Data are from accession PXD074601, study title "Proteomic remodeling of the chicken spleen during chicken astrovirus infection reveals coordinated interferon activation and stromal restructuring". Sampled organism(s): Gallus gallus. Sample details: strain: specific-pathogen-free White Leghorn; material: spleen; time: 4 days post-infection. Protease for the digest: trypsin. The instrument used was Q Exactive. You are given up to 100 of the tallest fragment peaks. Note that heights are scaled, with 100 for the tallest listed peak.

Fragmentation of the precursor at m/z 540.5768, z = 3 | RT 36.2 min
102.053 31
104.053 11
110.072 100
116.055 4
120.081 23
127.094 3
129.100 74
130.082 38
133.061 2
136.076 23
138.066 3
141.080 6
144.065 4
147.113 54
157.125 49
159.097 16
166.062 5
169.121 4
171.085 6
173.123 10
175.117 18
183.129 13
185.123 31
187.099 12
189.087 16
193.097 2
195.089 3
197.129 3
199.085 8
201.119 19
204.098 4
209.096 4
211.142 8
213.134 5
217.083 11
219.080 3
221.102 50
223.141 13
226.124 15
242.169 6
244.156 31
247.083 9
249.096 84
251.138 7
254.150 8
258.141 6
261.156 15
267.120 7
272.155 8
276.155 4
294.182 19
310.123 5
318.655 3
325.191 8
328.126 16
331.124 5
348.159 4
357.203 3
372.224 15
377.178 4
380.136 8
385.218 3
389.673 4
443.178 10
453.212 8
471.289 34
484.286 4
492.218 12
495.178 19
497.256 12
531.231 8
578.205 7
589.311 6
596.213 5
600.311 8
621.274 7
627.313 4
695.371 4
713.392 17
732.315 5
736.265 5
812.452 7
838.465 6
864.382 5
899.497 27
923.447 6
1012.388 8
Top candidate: [Gln->pyro-Glu]-QHMDTTGEEHPLNK (0.98)
Error: +2.5 ppm; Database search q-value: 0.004; Species: Gallus gallus; Order taken from the database: Q1-H2, D4-T5, G7-E9, P11-L12
Peaks accounted for: 102.053: imm(E), 104.053: imm(M), 110.072: imm(H), 129.100: y1-H2O, 147.113: y1, 221.102: a2, 249.096: b2, 261.156: y2, 380.136: b3, 471.289: y4, 578.205: b5-H2O, 596.213: b5, 736.265: b7-H2O, 923.447: y8, 1012.388: b9